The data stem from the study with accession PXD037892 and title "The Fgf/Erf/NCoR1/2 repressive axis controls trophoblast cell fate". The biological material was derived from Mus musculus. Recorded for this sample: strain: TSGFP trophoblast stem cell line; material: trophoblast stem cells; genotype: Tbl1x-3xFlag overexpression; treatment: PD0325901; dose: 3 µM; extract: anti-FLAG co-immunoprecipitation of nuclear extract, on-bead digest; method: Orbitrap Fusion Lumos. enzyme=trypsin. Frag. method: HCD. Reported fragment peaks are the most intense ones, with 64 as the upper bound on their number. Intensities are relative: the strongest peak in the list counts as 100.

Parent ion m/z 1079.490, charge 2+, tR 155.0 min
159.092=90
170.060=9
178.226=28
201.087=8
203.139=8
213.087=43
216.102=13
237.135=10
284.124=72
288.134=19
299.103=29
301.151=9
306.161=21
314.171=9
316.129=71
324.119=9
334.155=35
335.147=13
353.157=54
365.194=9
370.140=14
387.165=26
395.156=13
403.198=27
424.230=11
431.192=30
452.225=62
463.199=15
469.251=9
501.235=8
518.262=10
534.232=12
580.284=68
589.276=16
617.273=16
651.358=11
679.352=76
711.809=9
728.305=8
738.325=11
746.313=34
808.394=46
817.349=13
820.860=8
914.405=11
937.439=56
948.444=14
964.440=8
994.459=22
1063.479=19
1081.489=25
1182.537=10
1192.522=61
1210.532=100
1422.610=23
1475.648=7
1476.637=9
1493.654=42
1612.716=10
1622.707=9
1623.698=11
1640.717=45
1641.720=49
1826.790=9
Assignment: SQHVQVEEGSEPDAFWEAL
Match probability: 0.99
Competing matches: nothing close
Modifications: none
Elemental formula: C95H136N24O34
Monoisotopic mass: 2156.9651 Da
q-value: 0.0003
Taxon: Mus musculus
Matched peaks: y2 203.139 | y4 518.262 | y8 948.444 | b3 353.157 | b4 452.225 | b5 580.284 | b6 679.352 | b7 808.394 | b8 937.439 | b9 994.459 | b10 1081.489 | b11 1210.532 | b13 1422.610 | b13++ 711.809 | b14 1493.654 | b15 1640.717 | b15++ 820.860 | b16 1826.790 | y3-H2O 314.171 | b3-H2O 335.147 | b10-H2O 1063.479 | b11-H2O 1192.522 | b14-H2O 1475.648 | b14-H2O++ 738.325 | b15-H2O 1622.707 | b15-NH3 1623.698 | a4 424.230 | a6 651.358 | a11 1182.537 | a15 1612.716 | internal EA 201.087 | internal PD 213.087 | internal HV 237.135 | internal PDA 284.124 | internal WE-CO 288.134 | internal FW-CO 306.161 | internal WE 316.129 | internal FW 334.155 | internal QHV 365.194 | internal WEA 387.165 | internal PDAF 431.192 | internal FWE 463.199 | internal AFWE 534.232 | internal PDAFW 617.273 | internal PDAFWE 746.313 | imm. W 159.092 | b15 13C 1641.720